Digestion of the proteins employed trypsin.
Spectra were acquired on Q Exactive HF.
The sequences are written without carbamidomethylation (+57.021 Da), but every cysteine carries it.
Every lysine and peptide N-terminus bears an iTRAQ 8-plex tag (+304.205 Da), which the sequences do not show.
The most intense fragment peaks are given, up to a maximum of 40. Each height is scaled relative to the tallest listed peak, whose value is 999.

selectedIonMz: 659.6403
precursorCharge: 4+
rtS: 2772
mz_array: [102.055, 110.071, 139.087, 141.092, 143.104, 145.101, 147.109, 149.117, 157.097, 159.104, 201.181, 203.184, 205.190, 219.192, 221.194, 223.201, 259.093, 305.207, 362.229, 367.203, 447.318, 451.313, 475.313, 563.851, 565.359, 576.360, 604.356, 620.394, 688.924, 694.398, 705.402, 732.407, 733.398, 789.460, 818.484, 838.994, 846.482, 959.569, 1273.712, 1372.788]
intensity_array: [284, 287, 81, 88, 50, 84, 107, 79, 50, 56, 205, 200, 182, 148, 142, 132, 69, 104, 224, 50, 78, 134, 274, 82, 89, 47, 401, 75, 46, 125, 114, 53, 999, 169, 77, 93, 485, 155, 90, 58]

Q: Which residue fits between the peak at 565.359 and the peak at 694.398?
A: A gap of 129.039 fits glutamate (E), residue mass 129.043.

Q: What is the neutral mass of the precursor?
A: 2634.532 Da, which is the difference m/z − 1.00728 multiplied by 4.

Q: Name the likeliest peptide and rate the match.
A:
  GLEELLVGGSHLKENK | secure

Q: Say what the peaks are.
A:
| m/z | ion |
|---|---|
| 102.055 | imm E |
| 110.071 | imm H |
| 157.097 | int(VG) |
| 259.093 | int(EE) |
| 362.229 | b1 |
| 447.318 | a2 |
| 451.313 | y1 |
| 475.313 | b2 |
| 563.851 | y4(2+) |
| 565.359 | y2 |
| 576.360 | a3 |
| 604.356 | b3 |
| 620.394 | y5(2+) |
| 688.924 | y6(2+) |
| 694.398 | y3 |
| 705.402 | a4 |
| 733.398 | b4 |
| 789.460 | y9(2+) |
| 818.484 | a5 |
| 838.994 | y10(2+) |
| 846.482 | b5 |
| 959.569 | b6 |

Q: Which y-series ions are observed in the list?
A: y1, y2, y3, y4, y5, y6, y9 and y10.

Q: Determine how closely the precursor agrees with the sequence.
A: The deviation from the calculated m/z of 659.6441 is -5.8 ppm.

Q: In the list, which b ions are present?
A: b1, b2, b3, b4, b5 and b6.

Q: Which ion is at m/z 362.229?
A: The ion observed at m/z 362.229 is b1. It represents the first residue (G), charge 1+.